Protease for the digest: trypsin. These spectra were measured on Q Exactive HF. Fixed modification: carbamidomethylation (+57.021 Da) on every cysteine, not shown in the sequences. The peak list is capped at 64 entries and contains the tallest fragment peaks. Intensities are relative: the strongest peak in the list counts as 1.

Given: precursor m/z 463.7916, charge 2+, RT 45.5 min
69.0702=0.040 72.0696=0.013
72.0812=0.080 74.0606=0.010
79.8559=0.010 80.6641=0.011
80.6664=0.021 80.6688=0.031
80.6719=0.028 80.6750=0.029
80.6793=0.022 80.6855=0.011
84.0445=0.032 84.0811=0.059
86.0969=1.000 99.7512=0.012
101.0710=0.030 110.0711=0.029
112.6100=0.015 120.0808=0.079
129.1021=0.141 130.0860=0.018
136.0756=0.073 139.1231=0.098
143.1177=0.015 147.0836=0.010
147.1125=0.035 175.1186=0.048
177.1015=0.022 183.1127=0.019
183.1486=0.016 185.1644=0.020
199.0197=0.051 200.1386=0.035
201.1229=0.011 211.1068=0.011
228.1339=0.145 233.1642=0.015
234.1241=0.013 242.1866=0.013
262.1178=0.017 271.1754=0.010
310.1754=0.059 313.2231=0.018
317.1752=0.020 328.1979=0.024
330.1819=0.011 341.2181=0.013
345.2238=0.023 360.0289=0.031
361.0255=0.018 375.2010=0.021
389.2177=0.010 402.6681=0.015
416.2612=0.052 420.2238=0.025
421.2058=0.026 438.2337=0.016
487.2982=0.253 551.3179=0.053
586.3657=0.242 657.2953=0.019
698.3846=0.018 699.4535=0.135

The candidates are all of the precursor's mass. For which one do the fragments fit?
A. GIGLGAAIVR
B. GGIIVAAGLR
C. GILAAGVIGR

Option B. Matched b and y ions stand at 5 for A, 8 for B and 2 for C.

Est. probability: 99%
What each peak is: 72.08 immonium V | 86.10 immonium L/I | 175.12 y1 | 200.14 a3 | 228.13 b3 | 271.18 y2-NH3 | 313.22 a4 | 328.20 y3-NH3 | 341.22 b4 | 345.22 y3 | 416.26 y4 | 487.30 y5 | 586.37 y6 | 699.45 y7
Probably co-isolated: INFIQYK [z=2] - 147.11 y1 | 310.18 y2 | 375.20 b3 | 438.23 y3 | 551.32 y4 | 698.38 y5